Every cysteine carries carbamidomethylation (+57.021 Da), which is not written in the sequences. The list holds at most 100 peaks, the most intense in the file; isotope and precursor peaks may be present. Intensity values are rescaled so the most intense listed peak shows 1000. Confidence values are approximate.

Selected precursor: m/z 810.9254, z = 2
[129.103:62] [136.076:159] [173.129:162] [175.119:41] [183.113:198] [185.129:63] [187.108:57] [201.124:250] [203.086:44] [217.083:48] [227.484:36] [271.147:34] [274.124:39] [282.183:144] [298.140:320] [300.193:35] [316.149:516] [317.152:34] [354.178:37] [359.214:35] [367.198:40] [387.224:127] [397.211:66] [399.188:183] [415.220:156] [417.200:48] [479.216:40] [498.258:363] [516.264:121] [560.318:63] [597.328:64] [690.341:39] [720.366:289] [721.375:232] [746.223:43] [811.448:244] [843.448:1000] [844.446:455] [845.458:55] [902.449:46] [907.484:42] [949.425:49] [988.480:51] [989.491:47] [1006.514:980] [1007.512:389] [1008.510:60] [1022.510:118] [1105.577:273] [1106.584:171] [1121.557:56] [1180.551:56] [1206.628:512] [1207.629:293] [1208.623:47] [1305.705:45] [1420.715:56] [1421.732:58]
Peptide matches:
  VTDVTVYPWGAGVTR (0.99)
Mods: none
Formula: C74H113N19O22
Calculated monoisotopic mass: 1619.8308 Da
Mass error: +3.4 ppm
Matched intensity: 77%
Source protein: Mucoidy inhibitor MuiA family protein (Pden_2776, A1B5R6)
Location: 27-41
Taxon: Paracoccus denitrificans
Fragment assignments: [(175.12, "y1"), (560.32, "y6"), (843.45, "y8"), (1006.51, "y9"), (1105.58, "y10"), (1206.63, "y11"), (1305.71, "y12"), (1420.72, "y13"), (201.12, "b2"), (316.15, "b3"), (415.22, "b4"), (516.26, "b5"), (183.11, "b2-H2O"), (298.14, "b3-H2O"), (397.21, "b4-H2O"), (498.26, "b5-H2O"), (597.33, "b6-H2O"), (173.13, "a2"), (387.22, "a4"), (217.08, "int(TD)"), (282.18, "int(VTV-H2O)"), (300.19, "int(VTV)"), (417.20, "int(TDVT)"), (136.08, "imm(Y)"), (317.15, "b3 iso1"), (844.45, "y8 iso1"), (1007.51, "y9 iso1"), (1008.51, "y9 iso2"), (1106.58, "y10 iso1"), (1207.63, "y11 iso1"), (1208.62, "y11 iso2")]

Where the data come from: Organism of origin: Paracoccus denitrificans PD1222. Experimental condition: strain: PD1222; material: cells; time: mid-exponential phase; extract: SDS lysate, tryptic peptides (SP3). Proteins were subjected to digestion with trypsin. Mass spectrometer used: Q Exactive.